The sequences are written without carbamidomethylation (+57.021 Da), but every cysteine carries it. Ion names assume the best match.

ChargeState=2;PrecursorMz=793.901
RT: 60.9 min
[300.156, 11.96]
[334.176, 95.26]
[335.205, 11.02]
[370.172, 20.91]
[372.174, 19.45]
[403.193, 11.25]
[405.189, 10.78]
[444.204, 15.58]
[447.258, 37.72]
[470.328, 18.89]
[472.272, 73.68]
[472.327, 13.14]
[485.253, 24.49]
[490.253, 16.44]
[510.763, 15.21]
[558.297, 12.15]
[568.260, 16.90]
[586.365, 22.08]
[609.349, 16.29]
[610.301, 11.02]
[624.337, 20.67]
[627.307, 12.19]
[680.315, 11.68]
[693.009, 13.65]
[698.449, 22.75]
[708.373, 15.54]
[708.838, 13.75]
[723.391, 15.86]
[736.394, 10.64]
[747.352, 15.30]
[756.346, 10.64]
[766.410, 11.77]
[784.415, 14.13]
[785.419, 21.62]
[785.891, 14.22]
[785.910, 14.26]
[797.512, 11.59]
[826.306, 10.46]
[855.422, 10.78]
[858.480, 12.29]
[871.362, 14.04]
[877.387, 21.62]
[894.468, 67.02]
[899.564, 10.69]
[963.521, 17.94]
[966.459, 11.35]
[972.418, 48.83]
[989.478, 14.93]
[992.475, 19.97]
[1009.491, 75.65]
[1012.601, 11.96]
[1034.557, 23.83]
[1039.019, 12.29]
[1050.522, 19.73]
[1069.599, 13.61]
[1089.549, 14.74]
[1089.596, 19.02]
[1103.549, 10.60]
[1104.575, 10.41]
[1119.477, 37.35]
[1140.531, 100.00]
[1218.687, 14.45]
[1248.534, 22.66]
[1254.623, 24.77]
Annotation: b3+ = 334.18 | b4+ = 447.26 | y5+ = 624.34 | y11++ = 627.31 | y12++ = 708.84 | y6+ = 723.39 | y8+ = 894.47 | y9-NH3+ = 992.48 | y9+ = 1009.49 | y10+ = 1140.53
Proposed sequence: GLYLMDGNVSNIYK [99%]
Share of listed intensity explained: 33%
From protein: Cytoplasmic FMR1-interacting protein 2 (CYFIP2, Q96F07)
Cleavage: one end was not made by the enzyme
Order taken from the database: G1-L2, G7-N8, S10-K14

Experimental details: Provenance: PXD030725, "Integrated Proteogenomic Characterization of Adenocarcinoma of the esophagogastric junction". Sample source (organism): Homo sapiens. Experimental condition: material: esophagogastric junction tissue. Proteins were cut into peptides with trypsin. Analysis was carried out on autoflex.